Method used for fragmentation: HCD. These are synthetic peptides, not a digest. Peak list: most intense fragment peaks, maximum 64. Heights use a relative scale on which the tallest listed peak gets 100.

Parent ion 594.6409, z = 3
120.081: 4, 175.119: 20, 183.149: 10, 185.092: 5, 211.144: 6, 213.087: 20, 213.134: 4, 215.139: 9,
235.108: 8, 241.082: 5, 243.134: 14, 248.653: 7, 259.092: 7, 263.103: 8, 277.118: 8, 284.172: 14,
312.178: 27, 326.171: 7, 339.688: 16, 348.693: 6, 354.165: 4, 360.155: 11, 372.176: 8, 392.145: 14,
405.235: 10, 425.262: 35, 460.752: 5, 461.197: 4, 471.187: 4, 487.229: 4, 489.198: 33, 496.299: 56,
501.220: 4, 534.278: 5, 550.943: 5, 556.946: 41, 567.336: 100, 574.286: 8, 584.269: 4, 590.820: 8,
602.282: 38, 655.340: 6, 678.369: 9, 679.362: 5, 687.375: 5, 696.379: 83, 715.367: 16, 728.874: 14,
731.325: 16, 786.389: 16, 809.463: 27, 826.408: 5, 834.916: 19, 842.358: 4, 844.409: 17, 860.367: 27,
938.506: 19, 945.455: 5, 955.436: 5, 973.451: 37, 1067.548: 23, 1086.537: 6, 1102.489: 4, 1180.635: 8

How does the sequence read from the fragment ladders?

The precursor sits at m/z 594.6409 with charge 3+, so the neutral mass is 1780.901 Da.

y ions in order from the C-terminus, measured from water plus a proton (19.018):
y1 175.119: +156.101 = R
y2 312.178: +137.059 = H
y3 425.262: +113.084 = L/I
y4 496.299: +71.037 = A
y5 567.336: +71.037 = A
y6 696.379: +129.043 = E
y7 809.463: +113.084 = L/I
y8 938.506: +129.043 = E
y9 1067.548: +129.042 = E
y10 1180.635: +113.087 = L/I
Beyond the last y ion, up to the whole peptide (MH+): 601.27 = an unread stretch

Beginning at a proton (1.007), read the b ions from the N-terminus:
b2 211.144: +210.137 = a gap consistent with L/I + P
b3 326.171: +115.027 = D
b5 602.282: +276.111 = a gap consistent with E + F
b6 715.367: +113.085 = L/I
b7 844.409: +129.042 = E
b8 973.451: +129.042 = E
b9 1086.537: +113.086 = L/I

Putting the steps together: {210.137}D{276.111}LEELEAALHR. This is not a full sequence. I and L are not distinguished.

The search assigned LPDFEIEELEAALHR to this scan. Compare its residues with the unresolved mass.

LP accounts for the 210.137 gap (calc. 210.137).
FE accounts for the 276.111 gap (calc. 276.111).
The peptide's calculated mass is 1780.900 Da.

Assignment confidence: 99%
Identified fragments: y1 (175.12) | y2 (312.18) | y3 (425.26) | y3 2+ (213.13) | y4 (496.30) | y4 2+ (248.65) | y5 (567.34) | y5 2+ (284.17) | y6 (696.38) | y6 2+ (348.69) | y7 (809.46) | y7 2+ (405.24) | y8 (938.51) | y9 (1067.55) | y9 2+ (534.28) | y10 (1180.64) | y10 2+ (590.82) | y11 2+ (655.34) | y12 2+ (728.87) | y13 2+ (786.39) | y14 2+ (834.92) | y14 3+ (556.95) | b2 (211.14) | b3 (326.17) | b5 (602.28) | b6 (715.37) | b7 (844.41) | b8 (973.45) | b9 (1086.54) | y6-H2O (678.37) | y6-H2O 2+ (339.69) | y8-H2O 2+ (460.75) | b5-H2O (584.27) | b8-H2O (955.44) | a2 (183.15) | a5 (574.29) | a6 (687.38) | a8 (945.46) | internal PD-CO (185.09) | internal PD (213.09) | internal EI-CO (215.14) | internal DF-CO (235.11) | internal EE-H2O (241.08) | internal EI (243.13) | internal EE (259.09) | internal DF (263.10) | internal FE (277.12) | internal EIE-H2O (354.17) | internal PDF (360.16) | internal EIE (372.18) | internal DFE (392.15) | internal PDFE (489.20) | internal EIEE (501.22) | internal PDFEIE (731.33) | imm. F (120.08)